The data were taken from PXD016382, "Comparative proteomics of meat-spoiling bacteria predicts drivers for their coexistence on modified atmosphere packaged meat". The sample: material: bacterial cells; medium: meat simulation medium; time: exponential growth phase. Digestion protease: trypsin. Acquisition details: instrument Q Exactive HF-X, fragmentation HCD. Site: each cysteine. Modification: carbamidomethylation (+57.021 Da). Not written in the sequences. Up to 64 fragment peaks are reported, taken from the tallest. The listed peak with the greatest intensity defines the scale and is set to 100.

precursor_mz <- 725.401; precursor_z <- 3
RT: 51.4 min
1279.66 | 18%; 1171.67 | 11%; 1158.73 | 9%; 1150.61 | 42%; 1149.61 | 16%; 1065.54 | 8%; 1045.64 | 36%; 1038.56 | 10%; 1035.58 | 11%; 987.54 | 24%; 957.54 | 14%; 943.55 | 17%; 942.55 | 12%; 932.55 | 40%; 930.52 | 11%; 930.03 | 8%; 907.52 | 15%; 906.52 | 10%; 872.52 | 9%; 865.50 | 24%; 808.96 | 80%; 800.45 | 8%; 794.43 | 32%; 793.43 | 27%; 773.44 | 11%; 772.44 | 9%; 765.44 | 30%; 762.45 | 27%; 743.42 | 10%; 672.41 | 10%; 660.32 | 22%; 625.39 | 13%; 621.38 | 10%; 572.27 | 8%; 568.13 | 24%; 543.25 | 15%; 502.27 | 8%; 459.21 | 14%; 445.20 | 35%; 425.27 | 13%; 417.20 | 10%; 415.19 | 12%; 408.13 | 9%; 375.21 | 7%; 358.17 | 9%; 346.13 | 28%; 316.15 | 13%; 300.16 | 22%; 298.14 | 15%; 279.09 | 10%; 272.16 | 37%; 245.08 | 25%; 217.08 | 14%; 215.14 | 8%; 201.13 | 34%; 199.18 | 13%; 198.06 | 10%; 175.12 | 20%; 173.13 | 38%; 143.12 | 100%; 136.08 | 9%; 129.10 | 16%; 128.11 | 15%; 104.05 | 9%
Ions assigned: 175.12 = y1 +R, 425.27 = y3 +HL, 625.39 = y5 +SI, 762.45 = y6 +H, 932.55 = y8 +GI, 1045.64 = y9 +L, 1158.73 = y10 +I, 672.41 = y12 2+ +NA, 215.14 = b2 +IT, 793.43 = y15-NH3 2+
Shortlist:
1. ITDEISGDNAILGIHSIHLR (0.99)
Formula: C94H156N28O31
Cleavages seen: 9 of 19
Source protein: VOC family protein (RAK27_09740, A0AAW9JZM9)
Protein positions: 143-162
Organism: Carnobacterium maltaromaticum
Order not fixed by the main ion series: I1-T2, D3-D8, N9-A10, G13-I14, S16-I17, H18-L19